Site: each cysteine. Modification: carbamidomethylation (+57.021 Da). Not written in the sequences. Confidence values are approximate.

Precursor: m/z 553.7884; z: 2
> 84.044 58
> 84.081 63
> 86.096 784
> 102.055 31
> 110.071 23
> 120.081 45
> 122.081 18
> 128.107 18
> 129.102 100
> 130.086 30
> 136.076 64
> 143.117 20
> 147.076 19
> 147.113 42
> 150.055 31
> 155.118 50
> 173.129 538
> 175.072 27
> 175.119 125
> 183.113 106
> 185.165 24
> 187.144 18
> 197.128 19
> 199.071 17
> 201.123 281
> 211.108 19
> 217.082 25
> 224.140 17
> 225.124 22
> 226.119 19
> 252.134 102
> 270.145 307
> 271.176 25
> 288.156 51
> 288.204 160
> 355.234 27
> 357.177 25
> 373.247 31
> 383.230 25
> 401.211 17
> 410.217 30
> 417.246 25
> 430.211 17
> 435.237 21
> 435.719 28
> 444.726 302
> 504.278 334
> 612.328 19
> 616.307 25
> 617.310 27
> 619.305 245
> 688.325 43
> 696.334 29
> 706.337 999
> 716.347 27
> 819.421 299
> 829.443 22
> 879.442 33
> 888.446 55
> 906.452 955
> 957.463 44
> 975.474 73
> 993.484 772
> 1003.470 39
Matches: {"ISSLSDSELR": "99%"}
Calculated mass: 1105.5615 Da; Backbone bonds with an ion: 9 of 9; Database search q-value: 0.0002; Species: Pisum sativum; Precursor neutral mass: 1105.562 Da; Residues whose order the peaks leave open: none
Interpreted peaks:
175.119  y1
288.204  y2
417.246  y3
504.278  y4
619.305  y5
706.337  y6
819.421  y7
410.217  y7²⁺
906.452  y8
993.484  y9
201.123  b2
288.156  b3
271.176  y2-NH3
688.325  y6-H2O
401.211  y7-H2O²⁺
888.446  y8-H2O
444.726  y8-H2O²⁺
975.474  y9-H2O
183.113  b2-H2O
270.145  b3-H2O
383.230  b4-H2O
173.129  a2
147.076  int(SS-CO)
175.072  int(SS)
199.071  int(SE-H2O)
217.082  int(SE)
84.044  imm. E-H2O
86.096  imm. L/I
102.055  imm. E

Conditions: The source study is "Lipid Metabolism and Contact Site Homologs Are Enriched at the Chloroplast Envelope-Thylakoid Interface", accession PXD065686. Organism of origin: Lathyrus oleraceus. Sample details: material: chloroplast membrane fraction; extract: sucrose gradient membrane fraction, in-gel tryptic digest. The proteins were cleaved with trypsin. Instrument = Orbitrap Eclipse.